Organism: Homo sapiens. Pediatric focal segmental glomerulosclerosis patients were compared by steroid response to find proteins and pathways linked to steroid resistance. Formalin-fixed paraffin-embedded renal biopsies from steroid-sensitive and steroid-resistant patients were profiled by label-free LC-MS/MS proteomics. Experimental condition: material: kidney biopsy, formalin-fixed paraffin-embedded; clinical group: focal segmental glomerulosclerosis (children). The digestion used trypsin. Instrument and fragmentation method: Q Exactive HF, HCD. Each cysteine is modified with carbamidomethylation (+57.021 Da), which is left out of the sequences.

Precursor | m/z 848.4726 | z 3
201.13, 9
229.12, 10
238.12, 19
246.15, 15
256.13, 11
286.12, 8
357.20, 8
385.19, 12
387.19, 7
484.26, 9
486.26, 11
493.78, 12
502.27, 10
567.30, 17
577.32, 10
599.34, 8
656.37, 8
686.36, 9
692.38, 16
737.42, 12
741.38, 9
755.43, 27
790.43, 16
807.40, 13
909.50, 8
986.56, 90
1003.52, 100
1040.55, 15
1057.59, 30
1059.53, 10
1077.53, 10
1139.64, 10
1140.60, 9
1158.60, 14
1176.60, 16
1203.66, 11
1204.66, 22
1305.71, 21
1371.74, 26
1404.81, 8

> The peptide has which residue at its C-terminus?
Lysine, symbol K.

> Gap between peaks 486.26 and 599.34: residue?
A residue mass of 113.08, that of leucine or isoleucine (L/I), matches the observed gap of 113.08.

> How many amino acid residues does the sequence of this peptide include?
A total of 24 residues.

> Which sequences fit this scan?
- VETGVLK(fo)PGMVVTFAPVNVTTEVK 0.90

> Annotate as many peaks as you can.
ion	m/z
y(5)	577.32
y(7)	790.43
y(9)	986.56
y(9)++	493.78
y(10)	1057.59
y(11)	1204.66
y(12)	1305.71
b(2)	229.12
b(4)	387.19
b(5)	486.26
b(6)	599.34
b(7)	755.43
b(9)	909.50
b(10)	1040.55
b(7)-H2O	737.42
b(22)-H2O++	1140.60
a(2)	201.13
PGM internal	286.12
PGMV internal	385.19
PGMVV internal	484.26

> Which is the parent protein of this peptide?
Elongation factor 1-alpha 1 (EEF1A1, P68104), residues 267 to 290 (not unique: other genes encoding it, 1).

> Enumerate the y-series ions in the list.
y5, y7, y9, y10, y11 and y12.